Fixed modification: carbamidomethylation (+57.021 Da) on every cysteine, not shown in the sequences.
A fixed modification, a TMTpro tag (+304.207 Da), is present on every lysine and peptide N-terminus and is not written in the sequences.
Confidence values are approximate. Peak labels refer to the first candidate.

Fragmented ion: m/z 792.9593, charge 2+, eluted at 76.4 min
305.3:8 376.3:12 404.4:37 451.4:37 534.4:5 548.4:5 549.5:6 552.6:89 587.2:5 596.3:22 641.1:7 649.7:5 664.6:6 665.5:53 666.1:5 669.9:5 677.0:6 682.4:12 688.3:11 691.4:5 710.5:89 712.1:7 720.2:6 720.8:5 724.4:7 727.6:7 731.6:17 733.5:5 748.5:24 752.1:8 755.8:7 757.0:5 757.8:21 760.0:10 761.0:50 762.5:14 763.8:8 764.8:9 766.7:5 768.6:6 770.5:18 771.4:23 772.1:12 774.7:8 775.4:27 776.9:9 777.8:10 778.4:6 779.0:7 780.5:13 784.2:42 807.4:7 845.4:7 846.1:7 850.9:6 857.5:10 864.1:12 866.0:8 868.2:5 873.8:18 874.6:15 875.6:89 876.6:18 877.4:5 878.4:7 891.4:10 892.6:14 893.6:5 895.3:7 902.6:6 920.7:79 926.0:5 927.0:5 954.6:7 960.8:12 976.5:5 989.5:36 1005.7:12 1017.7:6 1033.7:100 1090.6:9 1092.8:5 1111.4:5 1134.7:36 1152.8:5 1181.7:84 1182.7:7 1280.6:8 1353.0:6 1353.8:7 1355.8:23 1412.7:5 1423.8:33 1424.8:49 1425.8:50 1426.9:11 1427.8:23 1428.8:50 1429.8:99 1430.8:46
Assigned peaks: 451.4: y1+, 552.6: y2+, 665.5: y3+, 875.6: y5+, 989.5: y6+, 596.3: b2+, 710.5: b3+, 807.4: b4+, 920.7: b5+, 1033.7: b6+, 1134.7: b7+, 534.4: y2-H2O+, 902.6: b5-H2O+, 682.4: a3+, 1005.7: a6+, 784.2: precursor-H2O++, 876.6: y5+ isotope
Peptide call: MCNPIITK
Confidence: 99%
Runners-up: n/a
Molecular formula: C57[13C]14H123N13[15N]4O18S2
Theoretical neutral mass: 1583.9025 Da
Error: +1.0 ppm
Cleavages seen: 6 of 7
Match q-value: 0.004
Peptide ends: one end was not made by the enzyme
Order not shown by the fragments: M1-C2

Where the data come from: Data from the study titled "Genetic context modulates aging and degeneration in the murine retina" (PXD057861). Source species: Mus musculus. Cleavage enzyme: trypsin. Spectra were acquired by CID fragmentation; the instrument was Orbitrap Eclipse. Fragment masses are of low resolution, good to about 0.5 m/z.